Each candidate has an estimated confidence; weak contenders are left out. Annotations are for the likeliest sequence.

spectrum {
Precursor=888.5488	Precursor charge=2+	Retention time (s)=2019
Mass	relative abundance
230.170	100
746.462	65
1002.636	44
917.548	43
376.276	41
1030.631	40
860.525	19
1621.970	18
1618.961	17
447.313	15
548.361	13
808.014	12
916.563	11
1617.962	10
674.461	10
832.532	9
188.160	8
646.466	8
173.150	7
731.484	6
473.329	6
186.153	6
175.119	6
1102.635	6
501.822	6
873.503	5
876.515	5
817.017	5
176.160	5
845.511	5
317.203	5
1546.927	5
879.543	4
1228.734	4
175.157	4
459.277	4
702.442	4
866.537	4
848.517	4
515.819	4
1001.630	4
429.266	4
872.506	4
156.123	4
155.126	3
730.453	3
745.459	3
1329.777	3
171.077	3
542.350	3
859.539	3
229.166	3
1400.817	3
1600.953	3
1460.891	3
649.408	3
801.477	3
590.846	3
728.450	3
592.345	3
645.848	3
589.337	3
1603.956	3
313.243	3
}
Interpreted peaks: 376.276 = y1 +K[TMT6plex]; 447.313 = y2 +A; 548.361 = y3 +T; 649.408 = y4 +T; 746.462 = y5 +P; 859.539 = y6 +I; 916.563 = y7 +G; 1102.635 = y9 +GE; 730.453 = y10++ +K[TMT6plex]; 317.203 = b1 +[TMT6plex]-S; 674.461 = b2 +K[TMT6plex]; 731.484 = b3 +G; 860.525 = b4 +E; 917.548 = b5 +G; 459.277 = b5++; 1030.631 = b6 +I; 515.819 = b6++; 1228.734 = b8 +PT; 1329.777 = b9 +T; 1400.817 = b10 +A; 728.450 = y5-H2O; 646.466 = a2; 832.532 = a4; 1002.636 = a6; 879.543 = precursor-H2O++; 230.170 = tag ion
Ranked matches:
1. [TMT6plex]-SK[TMT6plex]GEGIPTTAK[TMT6plex] 0.99
Elemental formula: C70[13C]12H141N16[15N]3O23
Calculated mass: 1775.0761 Da
Mass error: +3.9 ppm
Cleavages seen: 10 of 10
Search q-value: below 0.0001
Observed mass: 1775.083 Da
Residues the ladder does not order: none

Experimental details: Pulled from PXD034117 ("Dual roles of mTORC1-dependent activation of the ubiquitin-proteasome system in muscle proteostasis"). The specimen is from Mus musculus. Recorded for this sample: material: skeletal muscle. Digestion was done with trypsin. Which instrument? Q Exactive HF.